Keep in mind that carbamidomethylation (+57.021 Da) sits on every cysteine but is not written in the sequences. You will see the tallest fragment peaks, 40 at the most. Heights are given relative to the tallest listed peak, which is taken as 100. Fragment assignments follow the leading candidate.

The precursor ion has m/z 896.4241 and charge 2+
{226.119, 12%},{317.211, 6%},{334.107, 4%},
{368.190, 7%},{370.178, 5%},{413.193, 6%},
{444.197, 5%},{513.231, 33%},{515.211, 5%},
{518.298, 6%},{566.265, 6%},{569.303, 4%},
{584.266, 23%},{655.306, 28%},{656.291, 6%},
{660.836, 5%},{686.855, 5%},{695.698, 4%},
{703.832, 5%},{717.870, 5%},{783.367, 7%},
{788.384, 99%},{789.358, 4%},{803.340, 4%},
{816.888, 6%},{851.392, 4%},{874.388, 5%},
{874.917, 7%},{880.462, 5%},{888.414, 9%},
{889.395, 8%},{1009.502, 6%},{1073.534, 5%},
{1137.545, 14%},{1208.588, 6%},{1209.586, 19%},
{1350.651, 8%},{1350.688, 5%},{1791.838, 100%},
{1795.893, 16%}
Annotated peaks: 1009.502: y9 | 1137.545: y10 | 1208.588: y11 | 1350.651: y13 | 788.384: y15++ | 513.231: b5 | 584.266: b6 | 655.306: b7 | 783.367: b8 | 566.265: b6-H2O | 1791.838: precursor | 226.119: int(PQ)
Potential peptides:
1. TDPQAAAQEAYEEAGLK: 0.90
PTMs: none | Intensity explained: 66% | Backbone bonds with an ion: 6 of 16 | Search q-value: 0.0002 | Taxon: Caulobacter vibrioides | Neutral mass: 1790.834 Da | Residues the ladder does not order: T1-D2, P3-Q4, E9-K17

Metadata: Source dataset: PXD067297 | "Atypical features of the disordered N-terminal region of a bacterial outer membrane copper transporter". The sample under study is from Caulobacter vibrioides NA1000. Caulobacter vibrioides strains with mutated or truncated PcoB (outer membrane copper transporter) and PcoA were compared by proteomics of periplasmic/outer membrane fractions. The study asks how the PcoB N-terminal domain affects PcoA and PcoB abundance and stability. enzyme=trypsin. Instrument for these spectra: timsTOF Pro.